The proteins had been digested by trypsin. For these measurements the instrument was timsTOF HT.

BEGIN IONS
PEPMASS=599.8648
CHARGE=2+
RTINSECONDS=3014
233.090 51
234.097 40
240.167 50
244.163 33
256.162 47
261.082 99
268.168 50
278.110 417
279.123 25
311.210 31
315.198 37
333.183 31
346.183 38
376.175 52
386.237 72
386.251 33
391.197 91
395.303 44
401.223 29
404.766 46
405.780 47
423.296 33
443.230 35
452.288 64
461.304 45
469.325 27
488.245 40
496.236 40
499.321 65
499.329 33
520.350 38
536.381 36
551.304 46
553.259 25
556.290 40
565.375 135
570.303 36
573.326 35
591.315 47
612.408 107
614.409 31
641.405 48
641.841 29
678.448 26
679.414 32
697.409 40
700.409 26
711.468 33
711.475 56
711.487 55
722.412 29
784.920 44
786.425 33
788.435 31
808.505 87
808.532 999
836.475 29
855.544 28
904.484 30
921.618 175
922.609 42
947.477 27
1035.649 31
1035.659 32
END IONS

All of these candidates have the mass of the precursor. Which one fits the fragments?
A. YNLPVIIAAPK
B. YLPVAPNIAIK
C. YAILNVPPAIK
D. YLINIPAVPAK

The answer is A, YNLPVIIAAPK. Ion matches (b and y): 15 for A, 1 for B, 1 for C and 2 for D.

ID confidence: 99%
Ions assigned: {"244.163": "y2", "256.162": "internal IAA", "261.082": "b2-NH3", "278.110": "b2", "315.198": "y3", "386.237": "y4", "391.197": "b3", "404.766": "y8(2+)", "423.296": "internal LPVI", "461.304": "y9(2+)", "488.245": "b4", "499.321": "y5", "570.303": "b5-NH3", "612.408": "y6", "700.409": "b6", "711.475": "y7", "808.532": "y8", "921.618": "y9", "1035.659": "y10"}